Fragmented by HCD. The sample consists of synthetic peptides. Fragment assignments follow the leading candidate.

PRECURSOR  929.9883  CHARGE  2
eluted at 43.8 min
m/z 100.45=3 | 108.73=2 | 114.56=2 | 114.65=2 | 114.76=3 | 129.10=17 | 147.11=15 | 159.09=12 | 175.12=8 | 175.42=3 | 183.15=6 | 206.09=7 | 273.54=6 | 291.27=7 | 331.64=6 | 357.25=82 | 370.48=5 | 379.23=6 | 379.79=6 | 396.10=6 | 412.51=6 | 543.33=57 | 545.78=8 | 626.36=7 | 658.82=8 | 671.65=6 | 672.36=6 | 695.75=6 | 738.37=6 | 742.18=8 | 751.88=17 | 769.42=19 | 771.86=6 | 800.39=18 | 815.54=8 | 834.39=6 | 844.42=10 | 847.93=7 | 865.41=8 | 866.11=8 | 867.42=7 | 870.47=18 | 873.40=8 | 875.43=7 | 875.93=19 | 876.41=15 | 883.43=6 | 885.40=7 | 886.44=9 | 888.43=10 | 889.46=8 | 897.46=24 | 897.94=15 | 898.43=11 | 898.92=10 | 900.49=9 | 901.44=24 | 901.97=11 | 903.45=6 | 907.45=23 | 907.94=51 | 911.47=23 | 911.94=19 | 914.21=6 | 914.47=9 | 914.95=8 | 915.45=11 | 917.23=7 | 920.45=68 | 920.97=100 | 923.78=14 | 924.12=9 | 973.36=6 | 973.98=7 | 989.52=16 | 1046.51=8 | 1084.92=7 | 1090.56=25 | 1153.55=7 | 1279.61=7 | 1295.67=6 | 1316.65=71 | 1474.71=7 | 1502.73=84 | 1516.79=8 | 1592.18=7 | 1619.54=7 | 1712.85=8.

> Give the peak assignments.
y1 +K = 147.11, y3 +PI = 357.25, y4 +W = 543.33, y5 +E = 672.36, y6 +P = 769.42, y7 +T = 870.47, y13 = 1516.79, b6 = 626.36, b9 +SFE = 989.52, b10 +T = 1090.56, b10(2+) = 545.78, b12 +PE = 1316.65, b12(2+) = 658.82, b13 +W = 1502.73, b13(2+) = 751.88, b14(2+) +P = 800.39, b15 +I = 1712.85, y1-H2O = 129.10, b15-H2O(2+) = 847.93, precursor-H2O(2+) = 920.97, imm W = 159.09

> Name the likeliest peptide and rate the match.
  RSVPSVSFETPEWPIK 99%

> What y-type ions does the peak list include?
y1, y3, y4, y5, y6, y7 and y13.